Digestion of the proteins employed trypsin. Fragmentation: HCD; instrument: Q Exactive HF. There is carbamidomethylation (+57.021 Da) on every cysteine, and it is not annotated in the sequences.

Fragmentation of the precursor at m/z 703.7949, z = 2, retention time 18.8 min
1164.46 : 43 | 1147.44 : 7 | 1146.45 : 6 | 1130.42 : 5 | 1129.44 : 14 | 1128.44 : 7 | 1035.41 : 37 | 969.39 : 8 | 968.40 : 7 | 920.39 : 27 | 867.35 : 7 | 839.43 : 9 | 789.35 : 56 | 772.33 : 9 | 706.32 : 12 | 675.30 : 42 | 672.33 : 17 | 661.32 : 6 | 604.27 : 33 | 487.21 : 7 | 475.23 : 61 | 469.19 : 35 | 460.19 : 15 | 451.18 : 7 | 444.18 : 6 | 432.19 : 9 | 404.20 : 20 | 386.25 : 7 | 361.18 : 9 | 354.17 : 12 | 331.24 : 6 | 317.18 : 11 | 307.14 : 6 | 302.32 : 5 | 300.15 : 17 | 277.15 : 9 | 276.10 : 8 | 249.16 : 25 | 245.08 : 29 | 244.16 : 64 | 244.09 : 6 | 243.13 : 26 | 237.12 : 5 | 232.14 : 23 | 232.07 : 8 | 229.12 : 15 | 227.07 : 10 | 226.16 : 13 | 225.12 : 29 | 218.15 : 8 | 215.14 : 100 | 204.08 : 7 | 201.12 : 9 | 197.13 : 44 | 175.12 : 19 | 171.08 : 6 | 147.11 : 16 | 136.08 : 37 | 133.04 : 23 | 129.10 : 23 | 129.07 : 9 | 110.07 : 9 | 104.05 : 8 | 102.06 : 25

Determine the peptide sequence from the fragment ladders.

Precursor m/z 703.7949 at 2+ works out to 1405.575 Da neutral mass.

y ions read from the C-terminal end; the starting point is water plus a proton (19.018):
y1 175.12: +156.10 = R
y2 232.14: +57.02 = G
y3 361.18: +129.04 = E
y4 475.23: +114.05 = N
y5 604.27: +129.04 = E
y6 675.30: +71.03 = A
y7 789.35: +114.05 = N
y8 920.39: +131.04 = M
y9 1035.41: +115.02 = D
y10 1164.46: +129.05 = E
Subtracting the last y ion from MH+: 242.12 = a mass that would fit E + L/I, or K + N

b series (read from the N-terminus; start 1.007, a proton):
b2 243.13: +242.12 = a mass that would fit E + L/I, or K + N
b4 487.21: +244.08 = a mass that would fit D + E, or M(+15.99) + P

Reading, N- to C-terminus: [242.12]EDMNAENEGR (unresolved stretches are given as masses).

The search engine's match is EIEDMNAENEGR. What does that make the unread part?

- EI: calculated 242.127, observed 242.12
Peptide mass: 1405.578 Da (calculated).

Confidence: very strong, 99%
Peak annotations:
175.12 → y1
232.14 → y2
361.18 → y3
475.23 → y4
604.27 → y5
675.30 → y6
789.35 → y7
920.39 → y8
1035.41 → y9
1164.46 → y10
243.13 → b2
487.21 → b4
772.33 → y7-NH3
1146.45 → y10-H2O
1147.44 → y10-NH3
225.12 → b2-H2O
354.17 → b3-H2O
469.19 → b4-H2O
102.06 → a1
215.14 → a2
227.07 → internal-ED-H2O
244.09 → internal-EN
245.08 → internal-ED
444.18 → internal-AENE
104.05 → immonium M